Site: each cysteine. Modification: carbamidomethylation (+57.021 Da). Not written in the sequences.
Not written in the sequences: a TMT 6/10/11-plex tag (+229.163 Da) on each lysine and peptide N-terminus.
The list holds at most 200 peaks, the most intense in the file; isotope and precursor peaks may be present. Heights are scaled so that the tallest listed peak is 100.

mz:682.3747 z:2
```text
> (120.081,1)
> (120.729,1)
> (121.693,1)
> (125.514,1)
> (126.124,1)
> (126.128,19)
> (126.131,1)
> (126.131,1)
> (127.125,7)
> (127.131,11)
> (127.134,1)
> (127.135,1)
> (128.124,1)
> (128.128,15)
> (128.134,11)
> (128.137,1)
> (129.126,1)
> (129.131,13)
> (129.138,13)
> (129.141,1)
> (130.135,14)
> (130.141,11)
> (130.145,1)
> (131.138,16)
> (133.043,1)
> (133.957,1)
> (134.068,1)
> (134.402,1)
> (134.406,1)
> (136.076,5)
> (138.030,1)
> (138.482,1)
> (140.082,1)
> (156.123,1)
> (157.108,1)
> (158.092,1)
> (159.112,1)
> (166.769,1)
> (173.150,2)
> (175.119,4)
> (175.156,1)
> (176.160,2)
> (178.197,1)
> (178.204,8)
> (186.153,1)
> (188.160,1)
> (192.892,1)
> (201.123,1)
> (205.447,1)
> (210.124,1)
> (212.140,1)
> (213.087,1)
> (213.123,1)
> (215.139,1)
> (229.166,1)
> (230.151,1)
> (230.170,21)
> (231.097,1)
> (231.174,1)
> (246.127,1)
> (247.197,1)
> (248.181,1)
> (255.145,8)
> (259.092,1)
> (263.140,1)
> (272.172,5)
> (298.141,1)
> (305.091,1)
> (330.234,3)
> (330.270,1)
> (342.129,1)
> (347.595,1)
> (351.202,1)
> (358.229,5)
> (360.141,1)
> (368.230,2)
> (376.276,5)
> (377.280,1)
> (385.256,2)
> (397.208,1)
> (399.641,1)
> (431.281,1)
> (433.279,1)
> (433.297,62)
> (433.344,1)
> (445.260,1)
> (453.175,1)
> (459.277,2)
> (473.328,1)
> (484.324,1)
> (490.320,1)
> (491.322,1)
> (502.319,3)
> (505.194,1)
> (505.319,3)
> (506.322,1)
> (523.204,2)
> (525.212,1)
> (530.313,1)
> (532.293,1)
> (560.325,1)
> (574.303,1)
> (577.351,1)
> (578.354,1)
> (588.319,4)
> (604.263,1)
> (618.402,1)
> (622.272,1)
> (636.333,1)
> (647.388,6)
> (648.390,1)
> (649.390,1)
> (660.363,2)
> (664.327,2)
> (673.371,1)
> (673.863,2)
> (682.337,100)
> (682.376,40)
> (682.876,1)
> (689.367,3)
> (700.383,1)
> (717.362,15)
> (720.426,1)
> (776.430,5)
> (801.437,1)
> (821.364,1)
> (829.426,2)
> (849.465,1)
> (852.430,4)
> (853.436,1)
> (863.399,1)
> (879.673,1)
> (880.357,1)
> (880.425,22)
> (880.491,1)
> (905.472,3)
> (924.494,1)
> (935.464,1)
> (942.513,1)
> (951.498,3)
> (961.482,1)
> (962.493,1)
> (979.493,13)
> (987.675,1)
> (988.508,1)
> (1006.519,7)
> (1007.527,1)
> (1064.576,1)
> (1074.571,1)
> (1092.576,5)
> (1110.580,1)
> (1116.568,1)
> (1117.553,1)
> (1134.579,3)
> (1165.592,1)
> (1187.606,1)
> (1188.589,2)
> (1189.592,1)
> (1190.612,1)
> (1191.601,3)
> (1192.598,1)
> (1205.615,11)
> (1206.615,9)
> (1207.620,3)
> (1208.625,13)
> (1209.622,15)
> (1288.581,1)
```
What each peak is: 175.119 y1 +R; 272.172 y2 +P; 385.256 y3 +L; 484.324 y4 +V; 647.388 y5 +Y; 776.430 y6 +E; 905.472 y7 +E; 1006.519 y8 +T; 358.229 b1 +Q; 459.277 b2 +T; 588.319 b3 +E; 717.362 b4 +E; 880.425 b5 +Y; 979.493 b6 +V; 1092.576 b7 +L; 157.108 y1-H2O; 158.092 y1-NH3; 255.145 y2-NH3; 368.230 y3-NH3; 988.508 y8-H2O; 863.399 b5-NH3; 961.482 b6-H2O; 1074.571 b7-H2O; 330.234 a1; 431.281 a2; 560.325 a3; 689.367 a4; 852.430 a5; 951.498 a6; 1064.576 a7; 673.371 prec-H2O++; 673.863 prec-NH3++; 682.376 prec++; 342.129 internal-TEE-H2O; 360.141 internal-TEE; 523.204 internal-TEEY; 136.076 imm(Y); 230.170 intact tag; 126.124 reporter ion; 126.128 reporter ion; 126.131 reporter ion; 126.131 reporter ion; 127.125 reporter ion; 127.131 reporter ion; 127.134 reporter ion; 127.135 reporter ion; 128.124 reporter ion; 128.128 reporter ion; 128.134 reporter ion; 128.137 reporter ion; 129.126 reporter ion; 129.131 reporter ion; 129.138 reporter ion; 129.141 reporter ion; 130.135 reporter ion; 130.141 reporter ion; 130.145 reporter ion; 131.138 reporter ion; 231.174 intact tag isotope; 648.390 y5 isotope; 682.876 prec++ isotope; 853.436 a5 isotope; 1007.527 y8 isotope
Likeliest peptide: QTEEYVLPR
Reliability: almost certain
Formula: C58[13C]4H99N14[15N]O19
Theoretical neutral mass: 1362.7346 Da
Precursor error: +0.2 ppm
Share of listed intensity explained: 53%
Cleavages seen: 8 of 8
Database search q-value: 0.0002
Protein: Glutamine-dependent NAD(+) synthetase (Nadsyn1, Q711T7)
Protein positions: 137-145
Taxon: Mus musculus
Neutral mass: 1362.735 Da
Order not shown by the fragments: none

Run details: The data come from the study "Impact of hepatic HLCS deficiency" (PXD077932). Species: Mus musculus. Recorded for this sample: run type: fraction series; material: liver; genotype: Hlcs floxed; time: 24 h fasted; tmt mix: eGFP-injected control and iCre-injected Hlcs liver knockout; fraction: 12. The peptides result from digestion with trypsin. Instrument and fragmentation method: Orbitrap Fusion Lumos, HCD.